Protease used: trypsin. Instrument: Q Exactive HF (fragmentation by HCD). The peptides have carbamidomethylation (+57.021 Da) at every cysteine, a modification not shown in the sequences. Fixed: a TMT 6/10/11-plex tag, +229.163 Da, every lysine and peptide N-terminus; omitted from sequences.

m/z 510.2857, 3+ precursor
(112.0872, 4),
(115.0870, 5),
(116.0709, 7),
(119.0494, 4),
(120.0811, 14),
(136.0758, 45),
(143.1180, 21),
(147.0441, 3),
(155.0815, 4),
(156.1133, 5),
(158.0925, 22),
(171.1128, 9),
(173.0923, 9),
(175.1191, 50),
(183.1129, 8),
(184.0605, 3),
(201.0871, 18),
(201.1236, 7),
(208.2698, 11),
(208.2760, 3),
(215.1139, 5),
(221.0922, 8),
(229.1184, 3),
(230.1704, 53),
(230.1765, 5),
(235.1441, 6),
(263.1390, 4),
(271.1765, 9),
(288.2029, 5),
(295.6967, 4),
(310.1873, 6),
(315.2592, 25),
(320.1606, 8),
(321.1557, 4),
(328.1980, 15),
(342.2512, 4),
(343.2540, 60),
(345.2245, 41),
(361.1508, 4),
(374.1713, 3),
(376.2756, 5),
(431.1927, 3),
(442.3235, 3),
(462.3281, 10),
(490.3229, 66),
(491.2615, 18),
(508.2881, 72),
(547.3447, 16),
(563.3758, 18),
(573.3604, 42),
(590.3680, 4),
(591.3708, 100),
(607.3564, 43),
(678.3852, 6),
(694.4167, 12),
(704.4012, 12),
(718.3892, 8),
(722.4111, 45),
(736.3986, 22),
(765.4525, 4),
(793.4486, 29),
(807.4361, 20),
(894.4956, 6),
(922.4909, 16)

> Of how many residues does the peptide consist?
Length: 11 residues.

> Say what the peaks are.
112.0872 -> immonium R-NH3, 120.0811 -> immonium F, 136.0758 -> immonium Y, 143.1180 -> int. GI-CO, 158.0925 -> y1-NH3, 171.1128 -> int. GI, 173.0923 -> int. AE-CO, 175.1191 -> y1, 201.0871 -> int. AE, 201.1236 -> int. EV-CO, 221.0922 -> int. YG, 229.1184 -> int. EV, 230.1704 -> cleaved tag, 235.1441 -> int. VY-CO, 263.1390 -> int. VY, 271.1765 -> y2-NH3, 288.2029 -> y2, 315.2592 -> a1, 320.1606 -> int. VYG, 328.1980 -> y3-NH3, 343.2540 -> b1, 345.2245 -> y3, 431.1927 -> int. MAEV, 462.3281 -> a2, 490.3229 -> b2, 491.2615 -> y4-NH3, 508.2881 -> y4, 563.3758 -> a3, 573.3604 -> b3-H2O, 591.3708 -> b3, 607.3564 -> y5, 694.4167 -> a4, 704.4012 -> b4-H2O, 718.3892 -> y6-H2O, 722.4111 -> b4, 736.3986 -> y6, 765.4525 -> a5, 793.4486 -> b5, 807.4361 -> y7, 894.4956 -> a6, 922.4909 -> b6

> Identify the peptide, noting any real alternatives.
IFTMAEVYGIR 0.99

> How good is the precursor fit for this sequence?
The theoretical value, m/z 510.2847, yields a relative error of +2.0 ppm.

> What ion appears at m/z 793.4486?
The annotation at m/z 793.4486 is b5, which stands for the first 5 residues (IFTMA), charge 1+.

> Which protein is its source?
Importin-9 (IPO9, Q96P70), residues 196 to 206.

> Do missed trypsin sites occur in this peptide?
No.